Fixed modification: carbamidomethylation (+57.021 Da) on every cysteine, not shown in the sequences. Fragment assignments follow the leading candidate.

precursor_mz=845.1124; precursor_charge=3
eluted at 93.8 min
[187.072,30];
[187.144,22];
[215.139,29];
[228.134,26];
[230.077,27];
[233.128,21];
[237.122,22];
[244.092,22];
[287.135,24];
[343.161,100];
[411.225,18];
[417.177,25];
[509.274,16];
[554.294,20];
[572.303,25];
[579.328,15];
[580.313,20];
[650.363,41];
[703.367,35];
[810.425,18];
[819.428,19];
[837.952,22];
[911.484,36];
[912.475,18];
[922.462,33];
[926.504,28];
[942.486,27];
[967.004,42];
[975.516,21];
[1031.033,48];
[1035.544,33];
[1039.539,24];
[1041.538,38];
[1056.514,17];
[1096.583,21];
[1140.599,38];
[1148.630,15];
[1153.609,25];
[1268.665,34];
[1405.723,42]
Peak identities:
ion	m/z
y5	579.328
y6	650.363
y8	926.504
y9	1041.538
y10	1140.599
y11	1268.665
y12	1405.723
y12++	703.367
y15++	837.952
y16++	911.484
y17++	975.516
y18++	1039.539
y20++	1153.609
b2	228.134
b3	343.161
b16++	942.486
y17-NH3++	967.004
y18-NH3++	1031.033
int(ND)	230.077
Candidates:
1) INDLQQFGLVHQVDYIAASFVR [0.99]
Modified residues: none | Share of listed intensity explained: 59% | Backbone bonds with an ion: 13 of 21 | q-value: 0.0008 | Species: Ectocarpus siliculosus | Measured neutral mass: 2532.315 Da | Termini: one end was not made by the enzyme

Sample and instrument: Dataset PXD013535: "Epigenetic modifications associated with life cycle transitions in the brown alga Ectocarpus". Taxon: Ectocarpus siliculosus. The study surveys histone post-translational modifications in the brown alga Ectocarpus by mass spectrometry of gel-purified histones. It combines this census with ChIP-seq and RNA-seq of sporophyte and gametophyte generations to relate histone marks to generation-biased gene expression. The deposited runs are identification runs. Experimental condition: strain: Ec32; material: histones from isolated nuclei; extract: acid-extracted histones, SDS-PAGE gel band, protease digest. Protein cleavage by trypsin. Tandem mass spectra were obtained on Q Exactive HF-X by means of HCD fragmentation.